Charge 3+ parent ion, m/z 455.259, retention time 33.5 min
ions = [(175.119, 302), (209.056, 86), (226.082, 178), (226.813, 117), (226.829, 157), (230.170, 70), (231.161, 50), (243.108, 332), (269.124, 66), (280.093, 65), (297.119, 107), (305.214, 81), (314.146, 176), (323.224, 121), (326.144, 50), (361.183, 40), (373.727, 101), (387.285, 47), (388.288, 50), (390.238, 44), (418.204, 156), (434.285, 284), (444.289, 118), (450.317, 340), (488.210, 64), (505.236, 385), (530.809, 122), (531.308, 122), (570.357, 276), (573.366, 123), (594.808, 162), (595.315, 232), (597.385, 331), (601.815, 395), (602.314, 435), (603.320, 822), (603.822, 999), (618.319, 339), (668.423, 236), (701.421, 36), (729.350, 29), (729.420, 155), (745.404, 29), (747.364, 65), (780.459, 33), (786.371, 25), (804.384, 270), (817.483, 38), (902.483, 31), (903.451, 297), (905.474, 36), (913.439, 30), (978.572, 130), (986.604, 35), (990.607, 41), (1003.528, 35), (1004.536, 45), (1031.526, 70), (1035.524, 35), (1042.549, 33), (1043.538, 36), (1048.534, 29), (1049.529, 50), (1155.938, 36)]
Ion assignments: y1 (175.119); b1^2 (231.161); whole tag (305.214); y3 (361.183); b4^2 (373.727); y4 (418.204); y5-NH3 (488.210); y5 (505.236); b8^2 (530.809); b8^2+i (531.308); y6 (618.319); y7-H2O (729.350); b4-NH3 (729.420); y7 (747.364); y8-H2O (786.371); y8 (804.384); y9 (903.451)
Possible peptides:
- [TMTpro]-RVGELSGGER - 99%
Elemental formula: C50[13C]7H99N17[15N]2O19 | Calculated monoisotopic mass: 1362.7540 Da | Intensity explained: 26% | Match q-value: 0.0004 | Measured neutral mass: 1362.755 Da | Order taken from the database: none

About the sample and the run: The protease here was trypsin. Run on Orbitrap Fusion Lumos.